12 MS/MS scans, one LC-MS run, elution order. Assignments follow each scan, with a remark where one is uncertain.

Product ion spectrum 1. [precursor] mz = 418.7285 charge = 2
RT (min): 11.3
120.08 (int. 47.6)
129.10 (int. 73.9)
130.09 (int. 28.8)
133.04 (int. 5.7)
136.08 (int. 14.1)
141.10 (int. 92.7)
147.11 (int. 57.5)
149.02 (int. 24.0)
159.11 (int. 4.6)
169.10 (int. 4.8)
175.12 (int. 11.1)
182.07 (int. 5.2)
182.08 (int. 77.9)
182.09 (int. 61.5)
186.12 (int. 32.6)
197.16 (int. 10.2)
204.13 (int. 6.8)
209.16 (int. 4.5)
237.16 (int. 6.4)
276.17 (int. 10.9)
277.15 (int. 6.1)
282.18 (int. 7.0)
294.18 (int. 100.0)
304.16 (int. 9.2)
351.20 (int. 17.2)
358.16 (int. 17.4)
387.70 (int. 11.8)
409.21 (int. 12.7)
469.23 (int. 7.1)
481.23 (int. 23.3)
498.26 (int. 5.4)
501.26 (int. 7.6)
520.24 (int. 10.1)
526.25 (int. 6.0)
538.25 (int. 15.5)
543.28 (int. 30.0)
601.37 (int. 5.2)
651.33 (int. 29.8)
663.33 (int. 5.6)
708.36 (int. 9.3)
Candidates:
#1 KGEVEFK, moderate, 70%
Matched peaks: imm. F (120.08); y(1)-H2O (129.10); y(1)-NH3 (130.09); y(1) (147.11); b(2)-NH3 (169.10); b(2) (186.12); y(2)-H2O (276.17); y(2)-NH3 (277.15); y(2) (294.18); internal EVE (358.16); b(5)-NH3 (526.25); b(5) (543.28); y(5) (651.33); y(6) (708.36)

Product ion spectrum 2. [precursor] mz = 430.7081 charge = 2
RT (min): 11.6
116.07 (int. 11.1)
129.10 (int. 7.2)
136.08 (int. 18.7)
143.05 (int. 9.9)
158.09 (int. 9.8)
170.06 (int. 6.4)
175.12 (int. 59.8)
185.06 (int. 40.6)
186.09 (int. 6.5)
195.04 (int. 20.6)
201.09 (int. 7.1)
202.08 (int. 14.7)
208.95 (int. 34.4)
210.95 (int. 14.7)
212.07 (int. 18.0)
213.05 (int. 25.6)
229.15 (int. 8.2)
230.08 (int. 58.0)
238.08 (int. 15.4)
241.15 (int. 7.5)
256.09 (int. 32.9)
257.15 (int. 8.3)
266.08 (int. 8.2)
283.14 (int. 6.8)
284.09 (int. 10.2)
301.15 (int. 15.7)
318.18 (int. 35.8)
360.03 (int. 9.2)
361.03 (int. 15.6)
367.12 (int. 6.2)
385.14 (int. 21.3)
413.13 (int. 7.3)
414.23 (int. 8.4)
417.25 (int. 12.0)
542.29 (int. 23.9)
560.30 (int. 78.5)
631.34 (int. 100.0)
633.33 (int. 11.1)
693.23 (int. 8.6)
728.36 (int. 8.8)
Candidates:
#1 DNAELE(me)R, high, 85%
Monoisotopic mass: 859.4036 Da
Matched peaks: y(1)-NH3 (158.09); y(1) (175.12); internal NA (186.09); internal AE (201.09); a(2) (202.08); b(2)-H2O (212.07); b(2)-NH3 (213.05); internal LE(me)-CO (229.15); b(2) (230.08); internal LE(me) (257.15); b(3)-NH3 (284.09); y(2)-NH3 (301.15); y(2) (318.18); b(4)-NH3 (413.13); y(3)-NH3 (414.23); y(4)-H2O (542.29); y(4) (560.30); y(5) (631.34); y(6)-NH3 (728.36)

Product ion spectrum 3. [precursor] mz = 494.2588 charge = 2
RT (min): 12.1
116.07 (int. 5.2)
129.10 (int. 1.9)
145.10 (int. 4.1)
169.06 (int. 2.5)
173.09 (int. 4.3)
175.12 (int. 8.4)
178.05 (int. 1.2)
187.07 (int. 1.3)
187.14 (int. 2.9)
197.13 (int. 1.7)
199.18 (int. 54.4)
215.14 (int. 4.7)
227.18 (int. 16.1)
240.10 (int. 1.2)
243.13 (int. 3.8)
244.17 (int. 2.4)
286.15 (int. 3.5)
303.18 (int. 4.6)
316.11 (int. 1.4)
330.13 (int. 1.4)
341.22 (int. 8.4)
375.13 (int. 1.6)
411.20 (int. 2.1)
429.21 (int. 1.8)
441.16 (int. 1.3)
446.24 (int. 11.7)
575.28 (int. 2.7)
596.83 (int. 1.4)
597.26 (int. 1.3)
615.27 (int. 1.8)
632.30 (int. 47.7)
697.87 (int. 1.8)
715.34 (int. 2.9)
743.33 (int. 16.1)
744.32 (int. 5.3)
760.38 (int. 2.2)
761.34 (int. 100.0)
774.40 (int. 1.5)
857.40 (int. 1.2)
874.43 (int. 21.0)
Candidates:
#1 LLEGEE(me)QR, high, 90%
Monoisotopic mass: 986.5033 Da
Matched peaks: internal EG-H2O (169.06); y(1) (175.12); internal EG (187.07); a(2) (199.18); internal LE-CO (215.14); b(2) (227.18); internal LE (243.13); y(2)-NH3 (286.15); y(2) (303.18); internal EGE (316.11); internal GEE(me) (330.13); y(3)-NH3 (429.21); y(3) (446.24); y(4) (575.28); y(5)-NH3 (615.27); y(5) (632.30); y(6)-H2O (743.33); y(6)-NH3 (744.32); y(6) (761.34); y(7)-NH3 (857.40); y(7) (874.43)

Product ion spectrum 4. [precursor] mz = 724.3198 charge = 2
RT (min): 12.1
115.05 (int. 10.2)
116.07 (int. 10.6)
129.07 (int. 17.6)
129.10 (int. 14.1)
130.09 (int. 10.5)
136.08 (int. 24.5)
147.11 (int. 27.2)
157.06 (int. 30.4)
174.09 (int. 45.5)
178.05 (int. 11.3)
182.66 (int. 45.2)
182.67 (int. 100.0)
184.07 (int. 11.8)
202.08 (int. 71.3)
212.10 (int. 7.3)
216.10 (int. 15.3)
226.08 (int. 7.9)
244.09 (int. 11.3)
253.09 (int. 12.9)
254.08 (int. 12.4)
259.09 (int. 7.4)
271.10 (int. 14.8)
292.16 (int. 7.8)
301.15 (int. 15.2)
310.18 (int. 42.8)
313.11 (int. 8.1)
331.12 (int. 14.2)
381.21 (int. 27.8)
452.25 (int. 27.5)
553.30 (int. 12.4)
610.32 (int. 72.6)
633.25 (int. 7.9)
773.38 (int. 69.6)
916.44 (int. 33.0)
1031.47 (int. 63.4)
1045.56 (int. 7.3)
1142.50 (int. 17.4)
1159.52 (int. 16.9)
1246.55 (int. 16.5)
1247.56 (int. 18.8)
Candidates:
#1 NSSQDE(me)YGTAAYK, high, 90%
Monoisotopic mass: 1446.6263 Da
Matched peaks: y(1)-H2O (129.10); y(1)-NH3 (130.09); imm. Y (136.08); y(1) (147.11); a(2) (174.09); b(2)-H2O (184.07); b(2) (202.08); internal SQ (216.10); internal QD (244.09); internal DE(me) (259.09); b(3)-H2O (271.10); y(2)-H2O (292.16); internal GTAA (301.15); y(2) (310.18); internal SQD-H2O (313.11); internal SQD (331.12); y(3) (381.21); y(4) (452.25); y(5) (553.30); y(6) (610.32); y(7) (773.38); y(8) (916.44); y(9) (1031.47); y(10)-NH3 (1142.50); y(10) (1159.52); y(11) (1246.55); y(11) isotope (1247.56)

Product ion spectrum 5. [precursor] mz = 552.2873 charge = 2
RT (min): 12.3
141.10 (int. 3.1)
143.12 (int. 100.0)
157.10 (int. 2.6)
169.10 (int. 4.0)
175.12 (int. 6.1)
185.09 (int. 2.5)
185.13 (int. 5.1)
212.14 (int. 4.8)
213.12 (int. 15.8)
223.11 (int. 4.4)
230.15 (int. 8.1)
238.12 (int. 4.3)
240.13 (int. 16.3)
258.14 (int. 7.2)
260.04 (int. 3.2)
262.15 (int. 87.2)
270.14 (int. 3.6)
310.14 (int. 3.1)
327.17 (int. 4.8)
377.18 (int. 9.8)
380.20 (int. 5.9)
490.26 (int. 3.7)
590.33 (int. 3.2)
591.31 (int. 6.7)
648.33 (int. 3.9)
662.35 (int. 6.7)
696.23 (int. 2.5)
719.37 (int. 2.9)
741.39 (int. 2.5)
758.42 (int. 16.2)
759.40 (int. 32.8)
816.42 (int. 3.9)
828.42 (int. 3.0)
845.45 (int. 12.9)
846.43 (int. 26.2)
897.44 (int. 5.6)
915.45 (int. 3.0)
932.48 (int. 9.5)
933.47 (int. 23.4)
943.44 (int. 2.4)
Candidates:
#1 AVSSADVEVAR, moderate, 75%
Matched peaks: a(2) (143.12); y(1) (175.12); a(3) (230.15); b(3)-H2O (240.13); b(3) (258.14); b(4)-H2O (327.17); y(7)^2 (380.20); y(7)-H2O (741.39); y(7) (759.40); y(8)-H2O (828.42); y(8) (846.43); y(9)-H2O (915.45); y(9) (933.47)

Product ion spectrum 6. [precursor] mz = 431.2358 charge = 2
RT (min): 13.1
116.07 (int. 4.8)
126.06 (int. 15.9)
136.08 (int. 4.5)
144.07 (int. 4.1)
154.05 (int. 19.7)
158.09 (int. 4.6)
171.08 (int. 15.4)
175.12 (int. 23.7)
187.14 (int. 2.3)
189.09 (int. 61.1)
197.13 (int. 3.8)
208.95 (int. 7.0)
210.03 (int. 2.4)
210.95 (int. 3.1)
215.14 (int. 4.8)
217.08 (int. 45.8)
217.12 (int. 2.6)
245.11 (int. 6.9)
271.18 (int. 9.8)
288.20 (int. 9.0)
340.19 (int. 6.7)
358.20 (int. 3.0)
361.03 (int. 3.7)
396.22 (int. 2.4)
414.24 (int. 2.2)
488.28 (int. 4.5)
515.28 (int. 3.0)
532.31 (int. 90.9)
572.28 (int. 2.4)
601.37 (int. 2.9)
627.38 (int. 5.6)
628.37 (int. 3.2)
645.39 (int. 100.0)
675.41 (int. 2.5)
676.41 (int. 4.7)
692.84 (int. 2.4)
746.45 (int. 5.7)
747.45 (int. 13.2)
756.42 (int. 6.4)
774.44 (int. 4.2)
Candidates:
#1 SEITE(me)LR, high, 90%
Monoisotopic mass: 860.4603 Da
Matched peaks: y(1)-NH3 (158.09); y(1) (175.12); internal IT-CO (187.14); a(2) (189.09); internal IT-H2O (197.13); internal IT (215.14); b(2) (217.08); internal TE(me)-CO (217.12); internal TE(me) (245.11); y(2)-NH3 (271.18); y(2) (288.20); internal ITE(me)-H2O (340.19); internal ITE(me) (358.20); y(3)-NH3 (414.24); y(4)-NH3 (515.28); y(4) (532.31); y(5)-H2O (627.38); y(5)-NH3 (628.37); y(5) (645.39); y(6)-H2O (756.42); y(6) (774.44)

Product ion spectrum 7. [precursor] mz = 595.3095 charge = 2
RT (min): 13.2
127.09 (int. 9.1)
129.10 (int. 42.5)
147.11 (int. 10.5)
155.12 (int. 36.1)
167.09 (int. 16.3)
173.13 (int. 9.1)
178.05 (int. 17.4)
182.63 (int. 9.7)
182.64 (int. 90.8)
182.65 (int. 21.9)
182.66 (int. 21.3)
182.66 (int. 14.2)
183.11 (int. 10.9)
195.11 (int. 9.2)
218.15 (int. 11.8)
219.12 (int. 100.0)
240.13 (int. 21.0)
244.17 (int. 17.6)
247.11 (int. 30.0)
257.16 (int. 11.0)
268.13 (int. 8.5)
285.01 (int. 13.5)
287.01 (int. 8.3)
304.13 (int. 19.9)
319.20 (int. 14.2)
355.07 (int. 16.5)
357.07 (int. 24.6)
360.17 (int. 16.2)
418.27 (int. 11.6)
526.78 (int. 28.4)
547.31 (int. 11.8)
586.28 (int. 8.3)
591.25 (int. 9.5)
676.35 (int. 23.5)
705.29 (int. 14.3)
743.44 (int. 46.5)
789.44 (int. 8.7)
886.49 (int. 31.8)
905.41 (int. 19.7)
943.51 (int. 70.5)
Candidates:
#1 M(ox)VGPISDVVEK, very high, 99%
Monoisotopic mass: 1188.6060 Da
Cleavage: one end was not made by the enzyme
Matched peaks: y(1)-H2O (129.10); y(1) (147.11); b(2)-CH4SO (183.11); a(2) (219.12); b(3)-CH4SO (240.13); b(2) (247.11); b(3) (304.13); y(6) (676.35); y(7) (789.44); y(8) (886.49); y(9) (943.51)

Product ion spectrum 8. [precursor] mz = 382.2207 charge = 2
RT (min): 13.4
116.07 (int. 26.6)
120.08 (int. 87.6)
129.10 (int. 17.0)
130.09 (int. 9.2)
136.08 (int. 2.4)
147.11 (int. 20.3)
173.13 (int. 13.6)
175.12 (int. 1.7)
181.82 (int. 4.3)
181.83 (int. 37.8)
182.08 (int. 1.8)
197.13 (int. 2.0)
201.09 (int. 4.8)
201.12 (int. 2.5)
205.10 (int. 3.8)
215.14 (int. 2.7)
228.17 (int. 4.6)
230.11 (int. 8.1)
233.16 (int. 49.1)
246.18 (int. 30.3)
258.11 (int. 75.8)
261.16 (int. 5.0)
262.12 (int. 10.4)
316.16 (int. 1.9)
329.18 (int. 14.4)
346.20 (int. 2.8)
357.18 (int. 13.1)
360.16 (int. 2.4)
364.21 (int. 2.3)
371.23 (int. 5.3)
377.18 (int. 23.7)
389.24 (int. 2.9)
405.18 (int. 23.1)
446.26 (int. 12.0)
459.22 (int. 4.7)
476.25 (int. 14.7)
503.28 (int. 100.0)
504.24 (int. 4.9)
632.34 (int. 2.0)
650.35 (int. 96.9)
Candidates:
#1 IFGGE(me)VK, low, 50%
#2 IFGGEIK, very low, 35%
The evidence is split between these peptides.
Matched peaks for the first candidate: imm. F (120.08); y(1)-H2O (129.10); y(1)-NH3 (130.09); y(1) (147.11); internal GE(me) (201.09); internal FG (205.10); y(2)-H2O (228.17); a(2) (233.16); y(2) (246.18); internal GGE(me) (258.11); b(2) (261.16); internal FGG (262.12); internal GGE(me)V (357.18); y(3)-H2O (371.23); y(3) (389.24); internal FGGE(me) (405.18); y(4) (446.26); y(5) (503.28); y(6)-H2O (632.34); y(6) (650.35)

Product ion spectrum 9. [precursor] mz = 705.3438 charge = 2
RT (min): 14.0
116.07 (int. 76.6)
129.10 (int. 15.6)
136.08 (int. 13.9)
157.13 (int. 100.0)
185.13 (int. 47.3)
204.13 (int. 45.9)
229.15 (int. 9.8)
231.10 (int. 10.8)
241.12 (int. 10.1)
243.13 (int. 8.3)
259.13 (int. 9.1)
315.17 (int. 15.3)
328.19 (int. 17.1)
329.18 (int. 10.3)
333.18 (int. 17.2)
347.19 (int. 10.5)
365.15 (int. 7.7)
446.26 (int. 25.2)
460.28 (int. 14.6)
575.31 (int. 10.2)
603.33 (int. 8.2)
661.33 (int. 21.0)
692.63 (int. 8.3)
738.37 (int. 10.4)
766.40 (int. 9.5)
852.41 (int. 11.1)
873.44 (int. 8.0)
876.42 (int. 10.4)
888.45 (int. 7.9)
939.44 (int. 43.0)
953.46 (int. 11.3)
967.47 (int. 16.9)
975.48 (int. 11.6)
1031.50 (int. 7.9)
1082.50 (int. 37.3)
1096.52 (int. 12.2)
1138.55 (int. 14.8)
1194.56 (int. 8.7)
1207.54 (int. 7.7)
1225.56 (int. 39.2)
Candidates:
#1 ALE(me)E(me)SNYELEGK, high, 90%
Monoisotopic mass: 1408.6722 Da
Matched peaks: y(1)-H2O (129.10); imm. Y (136.08); a(2) (157.13); b(2) (185.13); y(2) (204.13); internal E(me)S (231.10); internal EL (243.13); y(3)-H2O (315.17); b(3) (328.19); y(3) (333.18); internal SNY (365.15); y(4) (446.26); y(5) (575.31); y(6) (738.37); y(7) (852.41); y(8) (939.44); y(9) (1082.50); y(10)-H2O (1207.54); y(10) (1225.56)

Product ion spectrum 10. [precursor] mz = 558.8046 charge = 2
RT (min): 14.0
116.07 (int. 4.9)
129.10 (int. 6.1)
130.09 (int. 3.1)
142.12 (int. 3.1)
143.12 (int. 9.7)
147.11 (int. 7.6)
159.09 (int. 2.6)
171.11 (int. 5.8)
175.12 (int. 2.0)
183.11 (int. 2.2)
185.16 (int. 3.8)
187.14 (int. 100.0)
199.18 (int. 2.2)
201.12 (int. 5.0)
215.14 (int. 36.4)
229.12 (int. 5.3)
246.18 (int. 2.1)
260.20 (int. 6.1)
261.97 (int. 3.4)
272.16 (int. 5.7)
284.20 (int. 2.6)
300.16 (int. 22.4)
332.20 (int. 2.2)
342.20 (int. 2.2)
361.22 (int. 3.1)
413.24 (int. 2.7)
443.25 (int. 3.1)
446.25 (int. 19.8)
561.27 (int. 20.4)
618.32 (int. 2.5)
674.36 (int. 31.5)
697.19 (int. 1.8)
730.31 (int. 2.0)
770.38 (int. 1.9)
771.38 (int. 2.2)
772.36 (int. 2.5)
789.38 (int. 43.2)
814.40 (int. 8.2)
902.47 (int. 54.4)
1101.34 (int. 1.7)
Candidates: no confident match

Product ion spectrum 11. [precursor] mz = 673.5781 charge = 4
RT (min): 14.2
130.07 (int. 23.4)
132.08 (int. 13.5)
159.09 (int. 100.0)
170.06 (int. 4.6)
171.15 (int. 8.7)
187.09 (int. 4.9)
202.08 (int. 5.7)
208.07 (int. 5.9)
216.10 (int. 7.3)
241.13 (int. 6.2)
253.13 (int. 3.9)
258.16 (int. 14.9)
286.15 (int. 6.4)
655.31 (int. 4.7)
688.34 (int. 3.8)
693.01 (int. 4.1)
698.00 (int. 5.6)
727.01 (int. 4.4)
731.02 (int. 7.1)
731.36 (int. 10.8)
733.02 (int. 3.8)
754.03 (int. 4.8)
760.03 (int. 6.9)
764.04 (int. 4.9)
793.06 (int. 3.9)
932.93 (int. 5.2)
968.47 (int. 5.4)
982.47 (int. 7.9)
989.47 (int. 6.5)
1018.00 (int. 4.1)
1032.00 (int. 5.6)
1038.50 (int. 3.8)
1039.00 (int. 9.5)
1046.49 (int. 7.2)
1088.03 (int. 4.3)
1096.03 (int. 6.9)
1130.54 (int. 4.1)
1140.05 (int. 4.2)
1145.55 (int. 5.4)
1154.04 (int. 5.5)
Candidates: not identified

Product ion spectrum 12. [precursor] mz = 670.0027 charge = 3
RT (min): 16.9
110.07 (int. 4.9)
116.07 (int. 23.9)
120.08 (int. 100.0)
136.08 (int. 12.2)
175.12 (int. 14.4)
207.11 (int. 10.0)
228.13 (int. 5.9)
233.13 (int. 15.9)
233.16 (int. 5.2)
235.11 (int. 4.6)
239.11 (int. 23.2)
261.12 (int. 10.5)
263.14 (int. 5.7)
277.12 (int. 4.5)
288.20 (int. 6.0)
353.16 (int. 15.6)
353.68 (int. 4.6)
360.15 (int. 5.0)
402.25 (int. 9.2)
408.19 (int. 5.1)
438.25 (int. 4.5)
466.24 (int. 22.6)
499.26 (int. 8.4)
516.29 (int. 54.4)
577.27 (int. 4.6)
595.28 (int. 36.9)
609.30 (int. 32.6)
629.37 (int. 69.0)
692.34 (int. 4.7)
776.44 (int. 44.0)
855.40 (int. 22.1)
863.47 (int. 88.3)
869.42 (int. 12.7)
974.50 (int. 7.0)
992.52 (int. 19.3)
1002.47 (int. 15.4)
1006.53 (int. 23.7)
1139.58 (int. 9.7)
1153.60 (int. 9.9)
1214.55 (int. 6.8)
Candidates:
#1 THNLEPYFE(me)SFINNLR, high, 85%
Monoisotopic mass: 2006.9850 Da
Matched peaks: imm. H (110.07); imm. F (120.08); imm. Y (136.08); y(1) (175.12); internal SF-CO (207.11); internal NL (228.13); internal PY-CO (233.13); internal SF (235.11); b(2) (239.11); internal PY (261.12); y(2) (288.20); b(3) (353.16); y(3) (402.25); internal PYF (408.19); a(4) (438.25); b(4) (466.24); y(4)-NH3 (499.26); y(4) (516.29); b(5)-H2O (577.27); b(5) (595.28); y(5) (629.37); b(6) (692.34); y(6) (776.44); b(7) (855.40); y(7) (863.47); b(8) (1002.47); y(8) (1006.53); y(9) (1153.60); b(10)-H2O (1214.55)

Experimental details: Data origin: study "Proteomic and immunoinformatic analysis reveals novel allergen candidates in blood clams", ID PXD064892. Cleavage enzyme: trypsin. The mass spectrometer used for acquisition was Orbitrap Exploris 240.